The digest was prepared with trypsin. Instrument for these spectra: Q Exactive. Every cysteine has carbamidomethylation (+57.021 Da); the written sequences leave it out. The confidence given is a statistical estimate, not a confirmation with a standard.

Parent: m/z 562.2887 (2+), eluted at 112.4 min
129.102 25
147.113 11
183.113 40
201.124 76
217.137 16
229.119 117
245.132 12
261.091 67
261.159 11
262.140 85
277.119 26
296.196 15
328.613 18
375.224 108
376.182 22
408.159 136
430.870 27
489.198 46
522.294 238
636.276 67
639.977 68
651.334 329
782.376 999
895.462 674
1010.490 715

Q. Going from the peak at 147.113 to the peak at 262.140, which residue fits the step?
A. The distance between the peaks is 115.027, which fits the residue mass of aspartate (D), 115.027.

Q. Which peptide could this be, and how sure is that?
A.
#1 LDIMEFLDK: 99%

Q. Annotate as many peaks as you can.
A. y(6) (782.376), y(8) (1010.490), y(7) (895.462), y(5) (651.334), y(4) (522.294), MEF internal (408.159), b(2) (229.119), y(3) (375.224), y(2) (262.140), a(2) (201.124), ME internal (261.091), DIME internal (489.198), EF internal (277.119), y(1)-18 (129.102), IM-28 internal (217.137), IM internal (245.132), y(1) (147.113), FL internal (261.159)